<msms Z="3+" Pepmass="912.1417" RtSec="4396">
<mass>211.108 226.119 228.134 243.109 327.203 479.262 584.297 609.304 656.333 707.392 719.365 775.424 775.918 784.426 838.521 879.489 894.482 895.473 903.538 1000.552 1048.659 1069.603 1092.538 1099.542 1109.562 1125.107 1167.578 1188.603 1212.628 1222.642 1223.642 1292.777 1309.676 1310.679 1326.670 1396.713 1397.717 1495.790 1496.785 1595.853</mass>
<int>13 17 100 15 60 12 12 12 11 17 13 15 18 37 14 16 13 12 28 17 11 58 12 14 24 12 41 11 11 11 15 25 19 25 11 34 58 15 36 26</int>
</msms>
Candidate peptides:
1. NQDKGISNLELNKLPS[Phospho]PVFAQTLK [moderate, 80%]
Observed mass: 2733.403 Da
Annotated peaks: 243.109 (b2) | 584.297 (y10++) | 656.333 (b6) | 719.365 (b13-NH3++) | 775.424 (b14-H2O++) | 775.918 (b14-NH3++) | 784.426 (b14++) | 879.489 (parent-H3PO4+++) | 903.538 (y8) | 1069.603 (y10-H3PO4) | 1099.542 (b10) | 1125.107 (y20++) | 1167.578 (y10) | 1212.628 (b11) | 1326.670 (b12)

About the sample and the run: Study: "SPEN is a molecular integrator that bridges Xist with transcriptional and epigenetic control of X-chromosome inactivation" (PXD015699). The sample was prepared from Mus musculus. Experimental condition: material: nuclear extract; extract: GFP-trap immunoprecipitate. The peptides come from proteins digested with trypsin. MS2 spectra: HCD, acquired on Q Exactive HF-X.